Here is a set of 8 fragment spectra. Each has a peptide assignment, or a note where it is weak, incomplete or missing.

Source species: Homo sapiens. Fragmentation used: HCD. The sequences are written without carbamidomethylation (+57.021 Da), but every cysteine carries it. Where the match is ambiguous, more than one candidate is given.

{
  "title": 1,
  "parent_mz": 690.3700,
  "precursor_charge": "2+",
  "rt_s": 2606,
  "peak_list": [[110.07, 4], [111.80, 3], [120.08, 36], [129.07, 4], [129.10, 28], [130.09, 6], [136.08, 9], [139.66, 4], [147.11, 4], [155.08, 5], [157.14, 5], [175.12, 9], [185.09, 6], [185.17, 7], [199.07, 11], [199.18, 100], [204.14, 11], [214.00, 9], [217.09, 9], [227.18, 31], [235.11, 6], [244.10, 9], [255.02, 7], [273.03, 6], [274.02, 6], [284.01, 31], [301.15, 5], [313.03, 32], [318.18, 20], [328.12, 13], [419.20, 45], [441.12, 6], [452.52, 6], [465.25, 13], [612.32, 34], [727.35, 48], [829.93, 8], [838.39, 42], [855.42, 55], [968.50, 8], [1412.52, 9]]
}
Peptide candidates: {"[+42.0106]-QKLLQDFFNGK": 0.90}
Mods: acetylation on the N-terminus | Observed mass: 1378.725 Da
Fragment matches: 120.08 -> imm. F; 129.10 -> y1-H2O; 130.09 -> y1-NH3; 147.11 -> y1; 199.18 -> internal-LL-CO; 204.14 -> y2; 227.18 -> internal-LL; 244.10 -> internal-QD; 301.15 -> y3-NH3; 318.18 -> y3; 419.20 -> y7-H2O++; 465.25 -> y4; 612.32 -> y5; 727.35 -> y6; 838.39 -> y7-NH3; 855.42 -> y7; 968.50 -> y8

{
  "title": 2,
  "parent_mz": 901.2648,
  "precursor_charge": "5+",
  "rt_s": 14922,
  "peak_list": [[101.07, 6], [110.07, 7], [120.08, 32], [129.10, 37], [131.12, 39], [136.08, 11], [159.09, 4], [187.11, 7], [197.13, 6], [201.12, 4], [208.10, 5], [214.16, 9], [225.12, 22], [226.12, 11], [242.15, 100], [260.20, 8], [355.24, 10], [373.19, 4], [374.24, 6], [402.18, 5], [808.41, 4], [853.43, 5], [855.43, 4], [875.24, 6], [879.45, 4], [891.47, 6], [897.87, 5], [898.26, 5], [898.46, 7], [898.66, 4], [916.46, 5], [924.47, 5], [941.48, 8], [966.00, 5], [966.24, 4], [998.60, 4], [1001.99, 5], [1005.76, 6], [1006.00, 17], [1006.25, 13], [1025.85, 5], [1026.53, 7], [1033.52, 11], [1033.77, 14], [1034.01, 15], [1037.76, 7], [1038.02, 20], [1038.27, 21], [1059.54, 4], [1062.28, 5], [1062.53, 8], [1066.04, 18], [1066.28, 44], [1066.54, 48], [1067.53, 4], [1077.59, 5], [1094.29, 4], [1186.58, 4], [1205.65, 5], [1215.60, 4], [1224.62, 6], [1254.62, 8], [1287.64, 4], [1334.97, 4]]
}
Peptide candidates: {"LQIQCVVEDDKVGTDLLEEEITKFEEHVQSVDIAAFNKI": 0.60}
Observed mass: 4501.288 Da
Fragment matches: 101.07 -> imm. Q; 110.07 -> imm. H; 120.08 -> imm. F; 214.16 -> a2; 225.12 -> b2-NH3; 242.15 -> b2; 260.20 -> y2; 355.24 -> b3; 374.24 -> y3; 402.18 -> internal-IQC; 897.87 -> parent-NH3^5; 898.46 -> b16-H2O++; 1025.85 -> y27+++; 1067.53 -> b9-H2O; 1077.59 -> y10; 1205.65 -> y11; 1215.60 -> y21-NH3++

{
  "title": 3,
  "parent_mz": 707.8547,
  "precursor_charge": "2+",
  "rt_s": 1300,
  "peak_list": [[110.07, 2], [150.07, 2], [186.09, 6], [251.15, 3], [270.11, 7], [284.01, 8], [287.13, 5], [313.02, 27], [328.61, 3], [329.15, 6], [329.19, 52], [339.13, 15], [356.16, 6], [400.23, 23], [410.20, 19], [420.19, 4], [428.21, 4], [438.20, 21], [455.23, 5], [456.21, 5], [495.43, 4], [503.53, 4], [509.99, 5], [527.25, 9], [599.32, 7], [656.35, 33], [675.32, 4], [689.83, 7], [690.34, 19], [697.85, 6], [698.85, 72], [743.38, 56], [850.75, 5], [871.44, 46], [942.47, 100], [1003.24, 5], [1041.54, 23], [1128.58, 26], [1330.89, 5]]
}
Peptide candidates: {"QGTSVAQSGAQAPGR": 0.99}
Mods: none | Observed mass: 1413.695 Da
Fragment matches: 186.09 -> b2; 270.11 -> b3-NH3; 287.13 -> b3; 329.19 -> y3; 356.16 -> b4-H2O; 400.23 -> y4; 455.23 -> b5-H2O; 456.21 -> b5-NH3; 527.25 -> b6-NH3; 599.32 -> y6; 656.35 -> y7; 698.85 -> parent-H2O++; 743.38 -> y8; 871.44 -> y9; 942.47 -> y10; 1041.54 -> y11; 1128.58 -> y12

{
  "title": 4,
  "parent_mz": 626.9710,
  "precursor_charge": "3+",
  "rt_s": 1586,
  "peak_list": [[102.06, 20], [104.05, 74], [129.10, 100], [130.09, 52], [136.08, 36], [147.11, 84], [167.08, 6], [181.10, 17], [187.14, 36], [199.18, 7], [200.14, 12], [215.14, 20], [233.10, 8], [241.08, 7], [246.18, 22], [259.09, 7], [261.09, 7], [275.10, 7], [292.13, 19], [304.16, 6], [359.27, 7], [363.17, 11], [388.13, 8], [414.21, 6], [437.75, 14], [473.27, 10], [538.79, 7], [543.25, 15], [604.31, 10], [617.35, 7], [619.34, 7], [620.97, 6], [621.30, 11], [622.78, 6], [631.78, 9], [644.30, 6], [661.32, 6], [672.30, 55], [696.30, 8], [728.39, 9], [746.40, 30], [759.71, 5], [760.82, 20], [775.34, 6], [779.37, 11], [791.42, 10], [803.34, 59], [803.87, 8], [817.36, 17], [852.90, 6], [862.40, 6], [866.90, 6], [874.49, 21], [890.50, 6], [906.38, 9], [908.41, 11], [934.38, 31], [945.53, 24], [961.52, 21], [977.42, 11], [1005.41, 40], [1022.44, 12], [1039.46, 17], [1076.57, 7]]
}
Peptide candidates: {"RQEEEMMAKEEELVK": 0.99}
Mods: none | Observed mass: 1877.891 Da
Fragment matches: 102.06 -> imm. E; 104.05 -> imm. M; 129.10 -> y1-H2O; 130.09 -> y1-NH3; 147.11 -> y1; 200.14 -> internal-AK; 233.10 -> internal-EM-CO; 241.08 -> internal-EE-H2O; 246.18 -> y2; 259.09 -> internal-EE; 261.09 -> internal-EM; 359.27 -> y3; 388.13 -> internal-EEE; 414.21 -> b3; 437.75 -> y7++; 473.27 -> y8++; 538.79 -> y9++; 543.25 -> b4; 604.31 -> y10++; 617.35 -> y5; 620.97 -> parent-H2O+++; 621.30 -> parent-NH3+++; 622.78 -> b10-H2O++; 631.78 -> b10++; 644.30 -> a5; 672.30 -> b5; 696.30 -> b11++; 728.39 -> y6-H2O; 746.40 -> y6; 760.82 -> b12++; 775.34 -> a6; 803.34 -> b6; 817.36 -> b13++; 852.90 -> y14-H2O++; 866.90 -> b14++; 874.49 -> y7; 906.38 -> a7; 934.38 -> b7; 945.53 -> y8; 977.42 -> a8; 1005.41 -> b8; 1076.57 -> y9

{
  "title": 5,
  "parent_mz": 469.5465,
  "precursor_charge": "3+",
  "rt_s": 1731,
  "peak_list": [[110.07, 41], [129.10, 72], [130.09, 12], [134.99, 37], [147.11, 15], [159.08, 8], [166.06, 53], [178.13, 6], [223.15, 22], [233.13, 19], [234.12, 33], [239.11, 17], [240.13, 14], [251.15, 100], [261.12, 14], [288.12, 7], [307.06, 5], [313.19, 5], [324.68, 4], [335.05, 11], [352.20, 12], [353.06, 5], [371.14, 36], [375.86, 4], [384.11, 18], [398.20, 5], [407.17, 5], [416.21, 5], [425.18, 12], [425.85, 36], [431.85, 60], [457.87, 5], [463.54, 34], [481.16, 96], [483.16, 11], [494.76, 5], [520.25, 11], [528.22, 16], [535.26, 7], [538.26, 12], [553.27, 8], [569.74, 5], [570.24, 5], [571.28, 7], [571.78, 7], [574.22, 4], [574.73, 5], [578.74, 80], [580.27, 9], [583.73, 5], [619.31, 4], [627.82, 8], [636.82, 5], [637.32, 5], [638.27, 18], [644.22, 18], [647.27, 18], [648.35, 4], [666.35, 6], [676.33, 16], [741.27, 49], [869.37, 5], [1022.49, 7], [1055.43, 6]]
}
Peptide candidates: {"IHTGEKPYSCSQ": 0.90}
Mods: only the fixed ones | Observed mass: 1405.618 Da
Fragment matches: 110.07 -> imm. H; 223.15 -> a2; 251.15 -> b2; 288.12 -> internal-TGE; 324.68 -> b6-H2O++; 352.20 -> b3; 425.18 -> internal-HTGE; 431.85 -> y11+++; 463.54 -> parent-H2O+++; 481.16 -> y4; 520.25 -> b5-H2O; 528.22 -> y9++; 538.26 -> b5; 569.74 -> y10-H2O++; 570.24 -> y10-NH3++; 578.74 -> y10++; 638.27 -> y11-H2O++; 644.22 -> y5; 647.27 -> y11++; 648.35 -> b6-H2O; 666.35 -> b6; 741.27 -> y6; 869.37 -> y7; 1055.43 -> y9

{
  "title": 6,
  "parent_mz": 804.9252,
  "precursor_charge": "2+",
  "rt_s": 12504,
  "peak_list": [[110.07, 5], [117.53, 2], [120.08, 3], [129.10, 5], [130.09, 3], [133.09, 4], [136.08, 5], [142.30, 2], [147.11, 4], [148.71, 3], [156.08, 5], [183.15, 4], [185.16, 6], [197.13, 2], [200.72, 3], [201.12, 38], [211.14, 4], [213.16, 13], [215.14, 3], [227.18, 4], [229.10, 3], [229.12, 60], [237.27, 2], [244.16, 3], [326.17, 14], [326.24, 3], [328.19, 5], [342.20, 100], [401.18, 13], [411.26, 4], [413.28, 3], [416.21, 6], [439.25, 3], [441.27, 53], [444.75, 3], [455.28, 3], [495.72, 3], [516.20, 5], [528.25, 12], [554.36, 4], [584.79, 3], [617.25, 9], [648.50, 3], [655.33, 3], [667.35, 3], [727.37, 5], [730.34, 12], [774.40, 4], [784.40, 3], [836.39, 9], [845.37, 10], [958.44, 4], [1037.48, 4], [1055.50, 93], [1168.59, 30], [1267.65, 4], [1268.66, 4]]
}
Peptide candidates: {"DILVLPLDLTDTGSH": 0.99}
Mods: none | Observed mass: 1607.836 Da
Fragment matches: 110.07 -> imm. H; 156.08 -> y1; 183.15 -> internal-LP-CO; 185.16 -> internal-LV-CO; 197.13 -> internal-LT-H2O; 201.12 -> a2; 211.14 -> internal-LP; 213.16 -> internal-LV; 215.14 -> internal-LT; 227.18 -> internal-IL; 229.12 -> b2; 326.17 -> internal-PLD; 326.24 -> internal-ILV; 342.20 -> b3; 401.18 -> y4; 413.28 -> a4; 439.25 -> internal-LPLD; 441.27 -> b4; 516.20 -> y5; 528.25 -> y10++; 554.36 -> b5; 584.79 -> y11++; 617.25 -> y6; 655.33 -> internal-PLDLTD; 730.34 -> y7; 845.37 -> y8; 958.44 -> y9; 1037.48 -> y10-H2O; 1055.50 -> y10; 1168.59 -> y11; 1267.65 -> y12; 1268.66 -> y12 isotope

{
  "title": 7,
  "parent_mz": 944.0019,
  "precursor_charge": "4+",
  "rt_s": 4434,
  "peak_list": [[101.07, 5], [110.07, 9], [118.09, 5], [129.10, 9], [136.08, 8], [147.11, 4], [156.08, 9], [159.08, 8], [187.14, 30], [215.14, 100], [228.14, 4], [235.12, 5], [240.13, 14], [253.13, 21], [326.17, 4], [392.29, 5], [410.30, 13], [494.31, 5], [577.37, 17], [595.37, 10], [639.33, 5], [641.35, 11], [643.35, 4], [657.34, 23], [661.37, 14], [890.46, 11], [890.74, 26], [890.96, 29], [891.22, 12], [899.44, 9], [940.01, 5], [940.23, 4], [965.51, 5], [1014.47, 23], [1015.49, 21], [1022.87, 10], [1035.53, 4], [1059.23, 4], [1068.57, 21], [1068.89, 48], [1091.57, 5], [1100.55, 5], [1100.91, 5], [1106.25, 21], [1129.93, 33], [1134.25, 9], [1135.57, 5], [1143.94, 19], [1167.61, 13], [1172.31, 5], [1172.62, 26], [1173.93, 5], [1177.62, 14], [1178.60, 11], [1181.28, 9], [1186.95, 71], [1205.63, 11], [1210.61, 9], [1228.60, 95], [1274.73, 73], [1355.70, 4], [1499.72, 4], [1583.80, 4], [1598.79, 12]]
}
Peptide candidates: {"GTVQALHATGARVVAVSRTQADLDSLVRECPGIEPV": 0.90}
Mods: only the fixed ones | Observed mass: 3771.978 Da
Fragment matches: 101.07 -> imm. Q; 110.07 -> imm. H; 118.09 -> y1; 159.08 -> b2; 215.14 -> y2; 240.13 -> b3-H2O; 326.17 -> y3-H2O; 965.51 -> y27+++; 1022.87 -> y29+++; 1106.25 -> b32+++; 1129.93 -> y32+++; 1143.94 -> b33+++; 1172.62 -> y33+++; 1186.95 -> b34+++; 1205.63 -> y34+++; 1355.70 -> y12; 1583.80 -> y14

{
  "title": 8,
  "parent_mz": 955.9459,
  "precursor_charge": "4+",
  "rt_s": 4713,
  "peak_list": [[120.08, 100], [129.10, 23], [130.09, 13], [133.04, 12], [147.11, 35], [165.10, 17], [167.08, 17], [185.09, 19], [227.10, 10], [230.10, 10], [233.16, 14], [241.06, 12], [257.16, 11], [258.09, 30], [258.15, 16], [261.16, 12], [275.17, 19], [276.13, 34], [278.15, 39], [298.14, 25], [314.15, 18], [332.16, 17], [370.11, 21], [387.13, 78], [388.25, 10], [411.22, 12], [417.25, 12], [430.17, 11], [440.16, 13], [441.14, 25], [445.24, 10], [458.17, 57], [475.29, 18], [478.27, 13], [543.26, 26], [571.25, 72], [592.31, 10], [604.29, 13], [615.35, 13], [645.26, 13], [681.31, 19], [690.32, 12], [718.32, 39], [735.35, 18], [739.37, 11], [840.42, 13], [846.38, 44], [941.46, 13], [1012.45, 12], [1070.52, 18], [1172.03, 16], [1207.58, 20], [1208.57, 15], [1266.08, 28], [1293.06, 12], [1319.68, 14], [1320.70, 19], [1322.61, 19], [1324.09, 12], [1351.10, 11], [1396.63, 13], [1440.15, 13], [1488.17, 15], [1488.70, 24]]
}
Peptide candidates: {"ERFRCPEALFQ[+0.9840]PSFLGMESCGIHETTFNSIMK": 0.70, "ERFRCPEALFQPSFLGMESCGIHETTFNSIMK at M+1": 0.20}
Observed mass: 3819.754 Da
Fragment matches (first sequence): 120.08 -> imm. F; 129.10 -> y1-H2O; 130.09 -> y1-NH3; 133.04 -> imm. C(cam); 147.11 -> y1; 278.15 -> y2; 298.14 -> internal-PEA; 314.15 -> internal-PSF-H2O; 332.16 -> internal-PSF; 387.13 -> internal-CPE; 411.22 -> internal-PEAL; 445.24 -> internal-PSFL; 458.17 -> internal-CPEA; 478.27 -> y4; 592.31 -> y5; 604.29 -> y10++; 739.37 -> y6; 840.42 -> y7; 941.46 -> y8; 1070.52 -> y9; 1207.58 -> y10; 1322.61 -> y23-H2O++; 1488.17 -> y26++